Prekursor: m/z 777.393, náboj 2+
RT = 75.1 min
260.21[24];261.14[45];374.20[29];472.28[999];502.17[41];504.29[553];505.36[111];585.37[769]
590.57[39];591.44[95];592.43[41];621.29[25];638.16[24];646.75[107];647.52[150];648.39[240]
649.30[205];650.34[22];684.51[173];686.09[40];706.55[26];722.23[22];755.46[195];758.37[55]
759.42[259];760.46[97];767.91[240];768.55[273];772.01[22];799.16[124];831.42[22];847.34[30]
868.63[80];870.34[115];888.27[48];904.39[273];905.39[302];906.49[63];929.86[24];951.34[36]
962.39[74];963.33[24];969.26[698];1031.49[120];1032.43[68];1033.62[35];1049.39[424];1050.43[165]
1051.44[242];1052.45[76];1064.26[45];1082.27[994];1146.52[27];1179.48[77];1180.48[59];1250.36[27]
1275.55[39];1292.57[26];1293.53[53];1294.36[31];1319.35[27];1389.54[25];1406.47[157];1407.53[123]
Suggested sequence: FMEDYLAVLPAER 90%
PTMs: none; Calculated monoisotopic mass: 1552.7596 Da; Explained intensity: 54%; Bonds covered: 11 of 12; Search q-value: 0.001; Protein's organism: Butyrivibrio fibrisolvens
Matched peaks:
m/z 261.14: b2-18
m/z 472.28: y4
m/z 585.37: y5
m/z 684.51: y6
m/z 686.09: b5
m/z 755.46: y7
m/z 768.55: p-18^2
m/z 799.16: b6
m/z 868.63: y8
m/z 870.34: b7
m/z 951.34: b8-18
m/z 969.26: b8
m/z 1031.49: y9
m/z 1032.43: y9 iso1
m/z 1082.27: b9
m/z 1146.52: y10
m/z 1179.48: b10
m/z 1180.48: b10 iso1
m/z 1250.36: b11
m/z 1275.55: y11
m/z 1389.54: y12-17
m/z 1406.47: y12
m/z 1407.53: y12 iso1

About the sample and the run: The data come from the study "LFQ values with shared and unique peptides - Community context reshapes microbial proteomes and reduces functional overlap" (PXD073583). Conditions of this sample: medium: YCFA medium. The enzyme used for digestion was trypsin. Method used for fragmentation: CID. Fragments were measured at unit resolution, so match them within 0.5 m/z.